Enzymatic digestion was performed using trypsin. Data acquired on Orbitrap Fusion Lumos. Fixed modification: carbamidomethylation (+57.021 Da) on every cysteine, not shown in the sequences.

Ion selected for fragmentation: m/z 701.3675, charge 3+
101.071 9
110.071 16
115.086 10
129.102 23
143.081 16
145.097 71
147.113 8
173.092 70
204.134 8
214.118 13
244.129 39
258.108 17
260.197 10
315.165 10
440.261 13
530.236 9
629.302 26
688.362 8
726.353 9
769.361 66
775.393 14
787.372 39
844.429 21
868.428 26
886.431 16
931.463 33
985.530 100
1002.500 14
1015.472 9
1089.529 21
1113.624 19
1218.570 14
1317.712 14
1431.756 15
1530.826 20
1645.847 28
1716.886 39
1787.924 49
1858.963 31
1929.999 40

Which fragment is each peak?
| m/z | ion |
|---|---|
| 101.071 | Q immonium |
| 115.086 | int. AA-28 |
| 129.102 | y1-18 |
| 143.081 | int. AA |
| 145.097 | a2 |
| 147.113 | y1 |
| 173.092 | b2 |
| 214.118 | int. VN |
| 244.129 | b3 |
| 258.108 | int. EQ |
| 260.197 | y2 |
| 315.165 | b4 |
| 688.362 | y6 |
| 775.393 | y7 |
| 985.530 | y9 |
| 1113.624 | y10 |
| 1317.712 | y12 |
| 1431.756 | y13 |
| 1530.826 | y14 |
| 1645.847 | y15 |
| 1716.886 | y16 |
| 1787.924 | y17 |
| 1858.963 | y18 |
| 1929.999 | y19 |

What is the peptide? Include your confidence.
TAAAAADVNGFKPLSGNEQLK
How sure: very high
Could also be: nothing close

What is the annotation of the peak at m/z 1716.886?
m/z 1716.886 is y16: the last 16 residues (ADVNGFKPLSGNEQLK), charge 1+.

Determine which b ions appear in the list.
b2, b3 and b4.